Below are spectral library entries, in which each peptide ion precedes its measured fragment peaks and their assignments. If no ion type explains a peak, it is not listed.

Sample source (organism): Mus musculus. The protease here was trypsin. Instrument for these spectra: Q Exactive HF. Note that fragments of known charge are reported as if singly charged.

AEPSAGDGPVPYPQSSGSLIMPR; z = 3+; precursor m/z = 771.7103
173.092 <2.7> <a2>
175.119 <4.5> <y1>
185.092 <1.7> <PS internal>
198.124 <2.4> <PQ-CO internal>
201.087 <2.7> <b2>
226.119 <14.4> <PQ internal>
233.129 <11.4> <PY-CO internal>
261.123 <2.5> <PY internal>
272.172 <7.1> <y2>
313.151 <2.6> <PQS internal>
403.212 <7.5> <y3>
428.178 <10.6> <PSAGD internal>
516.296 <7.9> <y4>
577.805 <2.3> <y11-H2O^2+>
629.382 <1.9> <y5>
773.433 <3.1> <y7>
860.465 <5.1> <y8>
863.392 <5.6> <b10-H2O>
881.400 <14.0> <b10>
947.499 <41.1> <y9>
1075.552 <3.6> <y10>
1141.520 <5.0> <b12>
1172.609 <100.0> <y11>
1432.725 <11.0> <y13>
How sure: 99%